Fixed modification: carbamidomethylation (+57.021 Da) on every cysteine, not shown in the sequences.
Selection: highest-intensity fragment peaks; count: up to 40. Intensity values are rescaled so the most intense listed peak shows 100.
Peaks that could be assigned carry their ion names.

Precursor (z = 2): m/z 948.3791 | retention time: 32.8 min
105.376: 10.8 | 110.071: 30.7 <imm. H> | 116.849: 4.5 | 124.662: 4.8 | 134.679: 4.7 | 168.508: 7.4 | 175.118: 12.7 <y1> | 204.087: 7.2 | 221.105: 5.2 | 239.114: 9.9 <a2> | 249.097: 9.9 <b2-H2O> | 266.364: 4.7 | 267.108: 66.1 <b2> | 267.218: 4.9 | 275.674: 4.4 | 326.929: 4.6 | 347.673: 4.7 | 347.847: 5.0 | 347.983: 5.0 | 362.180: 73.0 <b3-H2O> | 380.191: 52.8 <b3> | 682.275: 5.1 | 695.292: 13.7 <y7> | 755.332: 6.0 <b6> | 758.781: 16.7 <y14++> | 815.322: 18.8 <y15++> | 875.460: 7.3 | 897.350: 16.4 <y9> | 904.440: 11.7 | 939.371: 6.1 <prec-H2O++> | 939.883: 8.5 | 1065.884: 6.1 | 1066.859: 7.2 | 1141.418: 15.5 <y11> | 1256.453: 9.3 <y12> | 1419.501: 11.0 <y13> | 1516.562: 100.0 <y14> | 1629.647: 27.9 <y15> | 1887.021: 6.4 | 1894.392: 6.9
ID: HELPYDEDSDSSSGSDR [0.99]
Chemical formula: C75H110N22O36
Calculated mass: 1894.7453 Da
Error: -0.9 ppm
Matched intensity: 78%
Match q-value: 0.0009
Protein match: Hemimethylated DNA-binding domain-containing protein (AXG93_436s1180, A0A176VCJ2)
Protein positions: 350-366
Taxon: Marchantia polymorpha

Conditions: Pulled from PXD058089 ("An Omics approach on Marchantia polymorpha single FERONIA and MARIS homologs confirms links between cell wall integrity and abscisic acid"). Sample source (organism): Marchantia polymorpha. The sample: run type: fraction series; material: thallus with rhizoids; pooled conditions: Tak-1, Tak-2, Mpfer-1, Mpmri-1; extract: strong cation exchange fractionation; fraction: SCX fraction 5. Enzyme: trypsin. Instrument: Q Exactive Plus (fragmentation by HCD).